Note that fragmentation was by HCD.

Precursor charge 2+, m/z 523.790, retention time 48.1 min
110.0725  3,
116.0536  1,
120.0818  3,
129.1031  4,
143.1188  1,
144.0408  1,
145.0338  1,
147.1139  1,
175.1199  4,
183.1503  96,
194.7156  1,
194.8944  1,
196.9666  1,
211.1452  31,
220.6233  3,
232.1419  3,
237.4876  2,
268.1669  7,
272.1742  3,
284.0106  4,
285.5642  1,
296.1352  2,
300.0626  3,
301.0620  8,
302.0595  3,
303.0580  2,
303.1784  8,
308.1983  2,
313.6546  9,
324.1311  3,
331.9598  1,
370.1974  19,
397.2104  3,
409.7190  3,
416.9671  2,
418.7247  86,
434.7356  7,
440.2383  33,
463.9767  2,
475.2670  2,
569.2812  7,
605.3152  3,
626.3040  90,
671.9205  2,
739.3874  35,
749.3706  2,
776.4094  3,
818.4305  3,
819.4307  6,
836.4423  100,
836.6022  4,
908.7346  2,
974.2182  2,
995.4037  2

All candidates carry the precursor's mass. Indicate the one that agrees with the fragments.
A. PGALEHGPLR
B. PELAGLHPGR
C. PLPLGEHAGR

C = PLPLGEHAGR. A count of matched b and y ions gives 3 for A, 3 for B and 14 for C.

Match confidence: 90%
Peaks accounted for:
ion	m/z
y1 +R	175.1199
y2 +G	232.1419
y3 +A	303.1784
y4 +H	440.2383
y5 +E	569.2812
y6 +G	626.3040
y6^2	313.6546
y7 +L	739.3874
y7^2	370.1974
y8 +P	836.4423
y8^2	418.7247
y9^2 +L	475.2670
b2 +PL	211.1452
b3 +P	308.1983
y8-H2O	818.4305
y8-H2O^2	409.7190
a2	183.1503
int PLG	268.1669
int GEH	324.1311
int PLGE	397.2104
imm(H)	110.0725